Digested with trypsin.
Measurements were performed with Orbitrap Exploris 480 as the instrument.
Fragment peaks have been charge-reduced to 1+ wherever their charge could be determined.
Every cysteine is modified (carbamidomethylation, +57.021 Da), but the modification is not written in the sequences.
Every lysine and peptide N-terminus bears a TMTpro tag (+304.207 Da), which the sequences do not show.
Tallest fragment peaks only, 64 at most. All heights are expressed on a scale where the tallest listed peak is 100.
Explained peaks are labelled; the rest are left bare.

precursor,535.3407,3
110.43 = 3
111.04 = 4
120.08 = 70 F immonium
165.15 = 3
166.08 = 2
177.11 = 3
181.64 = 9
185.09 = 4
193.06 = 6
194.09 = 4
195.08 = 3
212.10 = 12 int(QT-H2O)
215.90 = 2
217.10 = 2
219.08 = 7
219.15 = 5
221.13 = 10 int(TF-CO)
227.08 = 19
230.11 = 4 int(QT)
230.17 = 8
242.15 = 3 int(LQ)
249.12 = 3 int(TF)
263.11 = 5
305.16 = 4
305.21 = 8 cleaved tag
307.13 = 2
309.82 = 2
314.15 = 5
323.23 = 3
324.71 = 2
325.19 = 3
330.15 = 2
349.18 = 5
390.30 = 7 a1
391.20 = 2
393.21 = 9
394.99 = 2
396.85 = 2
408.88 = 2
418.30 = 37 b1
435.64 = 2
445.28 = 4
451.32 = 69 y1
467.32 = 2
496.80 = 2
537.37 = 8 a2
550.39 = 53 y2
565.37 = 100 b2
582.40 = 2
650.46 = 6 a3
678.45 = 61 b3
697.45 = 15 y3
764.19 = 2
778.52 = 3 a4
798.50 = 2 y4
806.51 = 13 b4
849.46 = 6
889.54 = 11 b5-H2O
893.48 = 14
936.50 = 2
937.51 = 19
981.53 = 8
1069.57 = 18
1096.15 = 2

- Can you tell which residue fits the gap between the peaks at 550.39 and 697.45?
  The gap comes to 147.06. The residue that fits is phenylalanine (F), residue mass 147.07.

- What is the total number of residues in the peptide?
  8 residues long.

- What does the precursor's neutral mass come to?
  From (m/z − 1.00728) × 3 we get 1603.000 Da.

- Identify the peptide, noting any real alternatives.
  LFLQTFVK [very high]

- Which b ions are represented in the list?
  b1, b2, b3 and b4.

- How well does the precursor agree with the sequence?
  The m/z calculates to 535.3404, so the error is +0.5 ppm.

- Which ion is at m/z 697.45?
  The ion observed at m/z 697.45 is y3. It represents the last 3 residues (FVK), charge 1+.